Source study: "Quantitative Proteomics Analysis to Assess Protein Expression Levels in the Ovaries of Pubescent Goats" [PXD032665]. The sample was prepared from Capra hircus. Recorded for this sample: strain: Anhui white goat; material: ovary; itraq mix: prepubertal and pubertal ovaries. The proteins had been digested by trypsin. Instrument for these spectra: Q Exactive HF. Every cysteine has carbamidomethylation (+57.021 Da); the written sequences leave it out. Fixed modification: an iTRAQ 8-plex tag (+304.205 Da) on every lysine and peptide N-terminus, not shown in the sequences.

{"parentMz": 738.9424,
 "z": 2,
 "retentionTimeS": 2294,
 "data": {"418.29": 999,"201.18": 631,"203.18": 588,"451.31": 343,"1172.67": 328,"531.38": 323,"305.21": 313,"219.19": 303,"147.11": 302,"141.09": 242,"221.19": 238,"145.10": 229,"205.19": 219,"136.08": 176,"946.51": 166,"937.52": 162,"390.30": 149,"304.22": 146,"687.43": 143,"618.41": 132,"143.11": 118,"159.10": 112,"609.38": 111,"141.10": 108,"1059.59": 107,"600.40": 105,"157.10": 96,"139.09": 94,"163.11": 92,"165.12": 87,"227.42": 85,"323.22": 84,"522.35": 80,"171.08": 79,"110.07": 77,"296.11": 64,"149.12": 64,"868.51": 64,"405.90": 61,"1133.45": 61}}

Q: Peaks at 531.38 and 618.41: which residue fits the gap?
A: The residue mass of serine (S) is 87.03, which matches the gap of 87.03.

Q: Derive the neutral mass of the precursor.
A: 1475.870 Da, the result of (m/z minus 1.00728) times 2.

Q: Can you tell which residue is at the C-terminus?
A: Lysine, symbol K.

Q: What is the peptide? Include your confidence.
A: LLSSYSAK 99%

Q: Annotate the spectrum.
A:
Y immonium 136.08
cleaved tag 305.21
a1 390.30
b1 418.29
y1 451.31
y2 522.35
b2 531.38
b3-H2O 600.40
y3 609.38
b3 618.41
b4-H2O 687.43
b5 868.51
b6-H2O 937.52
y6 946.51
y7 1059.59

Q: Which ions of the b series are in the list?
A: b1, b2, b3 and b5.